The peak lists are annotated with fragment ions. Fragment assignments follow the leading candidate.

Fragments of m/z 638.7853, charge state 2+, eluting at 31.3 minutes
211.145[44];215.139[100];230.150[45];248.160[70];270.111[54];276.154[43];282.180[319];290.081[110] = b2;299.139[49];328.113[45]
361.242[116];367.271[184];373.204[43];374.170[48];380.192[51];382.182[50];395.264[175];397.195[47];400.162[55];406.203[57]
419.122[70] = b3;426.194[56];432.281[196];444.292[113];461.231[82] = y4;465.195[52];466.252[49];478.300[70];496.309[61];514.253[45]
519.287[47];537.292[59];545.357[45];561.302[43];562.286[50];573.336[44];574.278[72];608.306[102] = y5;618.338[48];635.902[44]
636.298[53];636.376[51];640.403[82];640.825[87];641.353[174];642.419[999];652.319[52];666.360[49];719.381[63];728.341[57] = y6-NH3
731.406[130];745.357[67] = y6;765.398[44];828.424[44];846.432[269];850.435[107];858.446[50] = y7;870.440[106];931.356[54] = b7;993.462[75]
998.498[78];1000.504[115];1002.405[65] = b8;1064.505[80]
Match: C(cam)EELHFDAQK
ID confidence: 90%
Could also be: none close
Chemical formula: C54H81N15O19S
Theoretical neutral mass: 1275.5554 Da
Share of listed intensity explained: 11%
Cleavages seen: 7 of 9
Neutral mass: 1275.556 Da

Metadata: Sample organism: Arabidopsis thaliana. The sample: extract: IgG bead affinity purification, in-gel tryptic digest. Enzyme: trypsin. The mass spectrometer used for acquisition was maXis.